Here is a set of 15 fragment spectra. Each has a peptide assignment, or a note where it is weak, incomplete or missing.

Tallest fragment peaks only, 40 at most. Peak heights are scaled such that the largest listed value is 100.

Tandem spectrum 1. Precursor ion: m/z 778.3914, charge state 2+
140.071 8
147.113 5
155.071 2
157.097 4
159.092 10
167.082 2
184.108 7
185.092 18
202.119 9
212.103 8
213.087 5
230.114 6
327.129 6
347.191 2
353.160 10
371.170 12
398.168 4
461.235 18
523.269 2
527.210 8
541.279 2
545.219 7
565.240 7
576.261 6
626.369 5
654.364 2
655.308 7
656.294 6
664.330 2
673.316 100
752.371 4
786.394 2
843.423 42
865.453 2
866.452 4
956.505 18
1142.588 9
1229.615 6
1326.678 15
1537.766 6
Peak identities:
| m/z | ion |
|---|---|
| 147.113 | y1 |
| 157.097 | internal PS-28 |
| 159.092 | imm. W |
| 167.082 | internal PS-18 |
| 185.092 | internal PS |
| 202.119 | a2 |
| 212.103 | b2-18 |
| 213.087 | b2-17 |
| 230.114 | b2 |
| 327.129 | internal PN(+0.98)N |
| 347.191 | y3 |
| 353.160 | internal PSW-18 |
| 371.170 | internal PSW |
| 398.168 | internal PN(+0.98)NA |
| 461.235 | y4 |
| 527.210 | internal PN(+0.98)NAE |
| 541.279 | internal PSWLG |
| 576.261 | y5 |
| 654.364 | internal PSWLGL |
| 655.308 | y6-18 |
| 656.294 | y6-17 |
| 673.316 | y6 |
| 752.371 | b7-18 |
| 786.394 | y7 |
| 843.423 | y8 |
| 865.453 | b8-18 |
| 866.452 | b8-17 |
| 956.505 | y9 |
| 1142.588 | y10 |
| 1229.615 | y11 |
| 1326.678 | y12 |
Proposed peptide: QTPSWLGLPN(+0.98)NAEK, 0.95
Elemental formula: C69H106N18O23; Intensity explained: 88%; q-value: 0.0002; Neutral mass: 1554.768 Da

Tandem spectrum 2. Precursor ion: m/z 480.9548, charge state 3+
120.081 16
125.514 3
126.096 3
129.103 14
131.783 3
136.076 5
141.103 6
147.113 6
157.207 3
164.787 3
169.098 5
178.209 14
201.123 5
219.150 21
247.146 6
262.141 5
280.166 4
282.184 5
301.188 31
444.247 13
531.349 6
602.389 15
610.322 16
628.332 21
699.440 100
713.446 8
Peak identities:
| m/z | ion |
|---|---|
| 129.103 | y1-18 |
| 141.103 | internal PA-28 |
| 147.113 | y1 |
| 169.098 | internal PA |
| 201.123 | y4-17(2+) |
| 282.184 | internal LPA |
| 444.247 | b4 |
| 531.349 | y5 |
| 602.389 | y6 |
| 610.322 | b6-18 |
| 628.332 | b6 |
| 699.440 | y7 |
Proposed peptide: SKDIPSLPALTGLK at M+1, 0.90
Elemental formula: C65H114N16O20; Intensity explained: 63%; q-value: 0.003; Neutral mass: 1439.843 Da (M+1 peak)

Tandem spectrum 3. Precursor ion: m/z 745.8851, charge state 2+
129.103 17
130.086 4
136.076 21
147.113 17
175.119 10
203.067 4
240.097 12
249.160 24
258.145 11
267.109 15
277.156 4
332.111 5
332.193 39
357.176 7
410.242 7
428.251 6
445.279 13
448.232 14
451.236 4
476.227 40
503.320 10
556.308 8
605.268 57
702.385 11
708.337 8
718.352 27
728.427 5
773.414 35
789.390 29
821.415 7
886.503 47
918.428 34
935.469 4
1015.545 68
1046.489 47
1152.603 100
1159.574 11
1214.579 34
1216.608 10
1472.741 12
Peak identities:
| m/z | ion |
|---|---|
| 129.103 | y1-18 |
| 130.086 | y1-17 |
| 147.113 | y1 |
| 240.097 | b3 |
| 258.145 | y2-17 |
| 267.109 | internal HE |
| 332.193 | y3 |
| 428.251 | y4-17 |
| 445.279 | y4 |
| 448.232 | a5 |
| 476.227 | b5 |
| 556.308 | y5-17 |
| 605.268 | b6 |
| 702.385 | y6 |
| 718.352 | b7 |
| 773.414 | y7 |
| 789.390 | b8 |
| 886.503 | y8 |
| 918.428 | b9 |
| 1015.545 | y9 |
| 1046.489 | b10 |
| 1152.603 | y10 |
| 1159.574 | b11 |
| 1216.608 | b12 |
Proposed peptide: AN(-17.03)AVHELAEQIGQK, 0.70
Neutral mass: 1489.756 Da

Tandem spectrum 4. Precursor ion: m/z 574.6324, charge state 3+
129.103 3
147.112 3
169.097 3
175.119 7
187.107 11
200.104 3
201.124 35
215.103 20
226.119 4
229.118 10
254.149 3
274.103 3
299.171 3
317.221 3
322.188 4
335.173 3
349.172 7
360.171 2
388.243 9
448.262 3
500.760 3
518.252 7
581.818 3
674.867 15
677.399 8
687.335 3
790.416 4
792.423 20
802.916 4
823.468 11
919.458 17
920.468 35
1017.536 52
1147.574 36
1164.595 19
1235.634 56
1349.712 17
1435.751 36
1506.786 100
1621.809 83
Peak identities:
| m/z | ion |
|---|---|
| 175.119 | y1 |
| 187.107 | a2 |
| 200.104 | internal AQ |
| 201.124 | internal SL |
| 215.103 | b2 |
| 274.103 | internal DAS |
| 299.171 | internal AQV |
| 388.243 | y3 |
| 674.867 | y12(2+) |
| 919.458 | y8-18 |
| 920.468 | y8-18 iso1 |
| 1147.574 | y10-17 |
| 1164.595 | y10 |
| 1235.634 | y11 |
| 1435.751 | y13 |
| 1506.786 | y14 |
| 1621.809 | y15 |
Proposed peptide: VDASLAQVMFVGDGRR at M+1, 0.99
Elemental formula: C73H121N23O23S; Intensity explained: 73%; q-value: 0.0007; Neutral mass: 1720.875 Da (M+1 peak)

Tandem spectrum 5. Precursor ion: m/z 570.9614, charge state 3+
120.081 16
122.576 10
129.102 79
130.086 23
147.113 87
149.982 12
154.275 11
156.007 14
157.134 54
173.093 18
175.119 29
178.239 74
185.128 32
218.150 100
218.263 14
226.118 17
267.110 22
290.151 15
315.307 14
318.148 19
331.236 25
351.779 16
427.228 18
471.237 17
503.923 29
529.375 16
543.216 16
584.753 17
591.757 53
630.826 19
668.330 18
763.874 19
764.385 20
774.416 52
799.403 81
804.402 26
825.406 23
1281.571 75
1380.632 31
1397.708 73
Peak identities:
| m/z | ion |
|---|---|
| 120.081 | imm. F |
| 129.102 | y1-18 |
| 130.086 | y1-17 |
| 147.113 | y1 |
| 157.134 | a2 |
| 185.128 | b2 |
| 218.150 | y2 |
| 226.118 | b4(2+) |
| 267.110 | internal EH |
| 331.236 | y3 |
| 529.375 | y5 |
| 543.216 | internal EHFE |
| 591.757 | b10(2+) |
| 630.826 | y11(2+) |
| 763.874 | y13(2+) |
| 799.403 | y14(2+) |
| 1281.571 | b11 |
| 1380.632 | b12 |
| 1397.708 | y12 |
Proposed peptide: LAEHFEKD(-18.01)DDVVIAK, 0.25; or LAEHFEKDD(-18.01)DVVIAK, 0.25; or LAEHFEKDDD(-18.01)VVIAK, 0.25; or LAEHFE(-18.01)KDDDVVIAK, 0.15
Neutral mass: 1709.862 Da

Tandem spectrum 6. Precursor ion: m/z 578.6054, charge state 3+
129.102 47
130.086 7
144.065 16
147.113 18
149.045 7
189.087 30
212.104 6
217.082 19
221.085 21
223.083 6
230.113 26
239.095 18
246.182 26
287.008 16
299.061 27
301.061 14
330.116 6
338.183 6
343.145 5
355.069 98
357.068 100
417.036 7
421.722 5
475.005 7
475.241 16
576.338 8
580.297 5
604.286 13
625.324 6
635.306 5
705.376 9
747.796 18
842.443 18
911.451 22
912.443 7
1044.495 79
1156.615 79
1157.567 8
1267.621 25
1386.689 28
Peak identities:
| m/z | ion |
|---|---|
| 129.102 | y1-18 |
| 130.086 | y1-17 |
| 147.113 | y1 |
| 189.087 | a2 |
| 217.082 | b2 |
| 330.116 | b3-18 |
| 421.722 | y7(2+) |
| 576.338 | y5 |
| 705.376 | y6 |
| 842.443 | y7 |
| 1044.495 | y9 |
| 1157.567 | y10 |
| 1267.621 | y11-18 |
| 1386.689 | y12 |
Proposed peptide: DTMTQISN(+0.98)HETSQLK, 0.95
Elemental formula: C70H116N20O29S; Intensity explained: 35%; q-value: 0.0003; Neutral mass: 1732.794 Da

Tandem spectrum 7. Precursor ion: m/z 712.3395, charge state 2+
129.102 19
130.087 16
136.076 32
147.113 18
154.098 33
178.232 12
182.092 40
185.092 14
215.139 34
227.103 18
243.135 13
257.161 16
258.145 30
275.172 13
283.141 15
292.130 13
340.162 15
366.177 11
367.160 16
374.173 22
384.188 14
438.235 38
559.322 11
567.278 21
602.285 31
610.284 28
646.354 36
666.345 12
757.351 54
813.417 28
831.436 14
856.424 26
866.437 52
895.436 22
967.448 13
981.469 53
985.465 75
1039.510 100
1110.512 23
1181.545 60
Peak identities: none
Proposed peptide: no reliable match
Neutral mass: 1422.664 Da

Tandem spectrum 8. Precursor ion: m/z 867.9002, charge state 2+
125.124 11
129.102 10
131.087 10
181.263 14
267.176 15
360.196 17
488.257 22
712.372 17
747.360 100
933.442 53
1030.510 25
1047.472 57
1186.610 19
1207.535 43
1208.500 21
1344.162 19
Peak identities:
| m/z | ion |
|---|---|
| 360.196 | y3 |
| 488.257 | y4 |
| 747.360 | y6 |
| 933.442 | y7 |
| 1047.472 | y8 |
Proposed peptide: LGLDQC(+57.02)NWC(+57.02)VQNAR at M+1, 0.90
Elemental formula: C71H112N24O23S2; Intensity explained: 55%; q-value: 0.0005; Neutral mass: 1733.786 Da (M+1 peak)

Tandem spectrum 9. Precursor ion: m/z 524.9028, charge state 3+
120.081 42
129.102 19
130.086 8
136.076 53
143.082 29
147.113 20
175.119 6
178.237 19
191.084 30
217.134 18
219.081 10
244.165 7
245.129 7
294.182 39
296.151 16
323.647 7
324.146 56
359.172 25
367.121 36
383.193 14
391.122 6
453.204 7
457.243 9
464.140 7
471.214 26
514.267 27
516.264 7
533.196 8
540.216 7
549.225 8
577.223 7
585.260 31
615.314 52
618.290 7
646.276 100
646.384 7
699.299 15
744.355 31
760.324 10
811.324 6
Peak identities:
| m/z | ion |
|---|---|
| 120.081 | imm. F |
| 129.102 | y1-18 |
| 130.086 | y1-17 |
| 136.076 | imm. Y |
| 147.113 | y1 |
| 294.182 | y2 |
| 296.151 | a2 |
| 324.146 | b2 |
| 453.204 | b3-18 |
| 457.243 | y3 |
| 471.214 | b3 |
| 514.267 | y4 |
| 549.225 | b9-18(2+) |
| 585.260 | b4 |
| 615.314 | y5 |
| 699.299 | b5 |
| 744.355 | y6 |
| 811.324 | b6-17 |
Proposed peptide: HWFNNEETGYFK at M+1, 0.99
Elemental formula: C74H94N18O21; Intensity explained: 55%; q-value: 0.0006; Neutral mass: 1571.687 Da (M+1 peak)

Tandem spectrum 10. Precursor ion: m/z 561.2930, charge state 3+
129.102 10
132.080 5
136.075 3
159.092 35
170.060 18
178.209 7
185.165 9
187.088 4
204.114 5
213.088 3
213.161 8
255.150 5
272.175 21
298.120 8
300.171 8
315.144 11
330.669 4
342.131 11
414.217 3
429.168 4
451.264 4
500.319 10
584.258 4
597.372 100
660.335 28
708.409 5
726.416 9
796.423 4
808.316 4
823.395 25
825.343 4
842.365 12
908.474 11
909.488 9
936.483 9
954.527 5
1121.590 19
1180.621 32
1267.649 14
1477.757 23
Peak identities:
| m/z | ion |
|---|---|
| 129.102 | y1-18 |
| 159.092 | imm. W |
| 298.120 | b2-17 |
| 315.144 | b2 |
| 342.131 | internal PED |
| 414.217 | b3 |
| 451.264 | internal PPQK |
| 500.319 | y4 |
| 584.258 | internal PEDLE |
| 597.372 | y5 |
| 708.409 | y6-18 |
| 726.416 | y6 |
| 825.343 | b7-17 |
| 842.365 | b7 |
| 954.527 | y8 |
| 1180.621 | y10 |
| 1267.649 | y11 |
| 1477.757 | y13-17 |
Proposed peptide: WQVSPEDLEPPQKK at M+1, 0.99
Elemental formula: C76H117N19O24; Intensity explained: 58%; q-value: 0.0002; Neutral mass: 1680.857 Da (M+1 peak)

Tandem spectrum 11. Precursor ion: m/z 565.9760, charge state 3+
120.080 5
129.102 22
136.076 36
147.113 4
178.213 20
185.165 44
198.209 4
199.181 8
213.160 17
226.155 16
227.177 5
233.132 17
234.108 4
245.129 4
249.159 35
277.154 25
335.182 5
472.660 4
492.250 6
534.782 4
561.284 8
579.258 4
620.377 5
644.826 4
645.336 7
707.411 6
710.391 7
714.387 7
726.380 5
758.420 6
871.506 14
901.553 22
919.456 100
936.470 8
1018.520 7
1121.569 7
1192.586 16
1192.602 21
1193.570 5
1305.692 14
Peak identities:
| m/z | ion |
|---|---|
| 120.080 | imm. F |
| 129.102 | y1-18 |
| 136.076 | imm. Y |
| 147.113 | y1 |
| 199.181 | internal IL-28 |
| 227.177 | internal IL |
| 249.159 | a2 |
| 277.154 | b2 |
| 561.284 | y10(2+) |
| 620.377 | y5 |
| 644.826 | y12-17(2+) |
| 707.411 | y6 |
| 919.456 | y8-17 |
| 936.470 | y8 |
| 1121.569 | y10 |
| 1192.602 | y11 |
| 1305.692 | y12 |
Proposed peptide: LYILAGQNDSPTFKK at M+1, 0.99
Elemental formula: C78H123N19O23; Intensity explained: 56%; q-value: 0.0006; Neutral mass: 1694.906 Da (M+1 peak)

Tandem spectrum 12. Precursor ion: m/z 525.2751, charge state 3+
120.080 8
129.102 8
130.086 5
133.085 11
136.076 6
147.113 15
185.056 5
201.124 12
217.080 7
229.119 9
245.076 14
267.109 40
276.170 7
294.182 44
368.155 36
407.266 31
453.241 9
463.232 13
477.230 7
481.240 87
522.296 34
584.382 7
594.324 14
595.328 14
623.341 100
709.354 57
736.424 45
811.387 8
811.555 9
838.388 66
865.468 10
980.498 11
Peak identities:
| m/z | ion |
|---|---|
| 120.080 | imm. F |
| 129.102 | y1-18 |
| 130.086 | y1-17 |
| 147.113 | y1 |
| 201.124 | internal LD-28 |
| 229.119 | internal LD |
| 245.076 | internal DE |
| 267.109 | b2 |
| 276.170 | y2-18 |
| 294.182 | y2 |
| 368.155 | b3 |
| 407.266 | y3 |
| 463.232 | b4-18 |
| 481.240 | b4 |
| 522.296 | y4 |
| 594.324 | b5 |
| 595.328 | y10-17(2+) |
| 623.341 | y5 |
| 709.354 | b6 |
| 736.424 | y6 |
| 838.388 | b7 |
| 865.468 | y7 |
| 980.498 | y8 |
Proposed peptide: HETLLDELTN(+0.98)IFK, 0.99
Elemental formula: C71H112N16O24; Intensity explained: 91%; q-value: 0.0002; Neutral mass: 1572.803 Da

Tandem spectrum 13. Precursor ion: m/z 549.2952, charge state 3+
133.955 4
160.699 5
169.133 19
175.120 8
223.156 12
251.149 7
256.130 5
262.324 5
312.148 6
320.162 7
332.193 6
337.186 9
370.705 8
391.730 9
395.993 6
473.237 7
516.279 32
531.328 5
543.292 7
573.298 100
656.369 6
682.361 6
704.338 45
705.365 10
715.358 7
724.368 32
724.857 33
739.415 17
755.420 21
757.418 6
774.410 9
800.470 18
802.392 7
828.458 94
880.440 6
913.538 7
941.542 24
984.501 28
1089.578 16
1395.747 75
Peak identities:
| m/z | ion |
|---|---|
| 332.193 | y4 |
| 370.705 | b7-17(2+) |
| 516.279 | y6 |
| 543.292 | b5 |
| 573.298 | y7 |
| 656.369 | b6 |
| 704.338 | y8 |
| 739.415 | b7-18 |
| 757.418 | b7 |
| 828.458 | b8 |
| 941.542 | b9 |
Proposed peptide: LRSGELTAIMGPSGAGK at M+1, 0.99
Elemental formula: C69H121N21O23S; Intensity explained: 47%; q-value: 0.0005; Neutral mass: 1644.864 Da (M+1 peak)

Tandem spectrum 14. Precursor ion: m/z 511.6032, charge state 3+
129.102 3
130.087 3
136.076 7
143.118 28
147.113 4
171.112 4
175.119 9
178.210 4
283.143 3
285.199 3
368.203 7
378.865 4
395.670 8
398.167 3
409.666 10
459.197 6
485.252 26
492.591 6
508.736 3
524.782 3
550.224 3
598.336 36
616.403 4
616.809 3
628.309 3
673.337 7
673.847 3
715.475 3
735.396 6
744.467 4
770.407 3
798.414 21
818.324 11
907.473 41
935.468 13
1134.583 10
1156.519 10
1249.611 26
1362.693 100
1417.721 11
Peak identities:
| m/z | ion |
|---|---|
| 136.076 | imm. Y |
| 143.118 | a2 |
| 171.112 | b2 |
| 175.119 | y1 |
| 368.203 | y5(2+) |
| 485.252 | y3 |
| 524.782 | b9(2+) |
| 598.336 | y4 |
| 673.337 | y10-17(2+) |
| 735.396 | y5 |
| 798.414 | b7 |
| 907.473 | a8 |
| 935.468 | b8 |
| 1134.583 | y8 |
| 1249.611 | y9 |
| 1362.693 | y10 |
Proposed peptide: GLLDRNEHLFYR, 0.99
Elemental formula: C69H105N21O19; Intensity explained: 75%; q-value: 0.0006; Neutral mass: 1531.788 Da

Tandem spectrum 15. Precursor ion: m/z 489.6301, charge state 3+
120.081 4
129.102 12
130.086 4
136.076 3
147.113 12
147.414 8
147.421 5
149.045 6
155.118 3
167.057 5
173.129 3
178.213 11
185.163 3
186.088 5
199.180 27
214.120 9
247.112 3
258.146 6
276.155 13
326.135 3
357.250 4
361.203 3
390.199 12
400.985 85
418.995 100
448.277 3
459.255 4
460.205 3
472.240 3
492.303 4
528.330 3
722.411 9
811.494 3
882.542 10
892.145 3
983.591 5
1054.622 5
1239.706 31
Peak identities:
| m/z | ion |
|---|---|
| 129.102 | y1-18 |
| 130.086 | y1-17 |
| 147.113 | y1 |
| 199.180 | a2 |
| 448.277 | y4 |
| 492.303 | y9(2+) |
| 882.542 | y8 |
| 983.591 | y9 |
| 1054.622 | y10 |
| 1239.706 | y12 |
Proposed peptide: LLGQATAHLITSIK at M+1, 0.99
Elemental formula: C66H116N18O19; Intensity explained: 26%; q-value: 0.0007; Neutral mass: 1465.868 Da (M+1 peak)

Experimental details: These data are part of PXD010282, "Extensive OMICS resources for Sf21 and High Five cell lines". Species listed for the study: Spodoptera frugiperda and Trichoplusia ni. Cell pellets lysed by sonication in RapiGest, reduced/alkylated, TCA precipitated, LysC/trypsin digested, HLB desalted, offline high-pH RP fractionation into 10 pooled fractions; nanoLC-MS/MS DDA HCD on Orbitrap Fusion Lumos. The proteins were cleaved with trypsin. Fragment m/z values are singly charged equivalents where a charge could be assigned, and as recorded otherwise.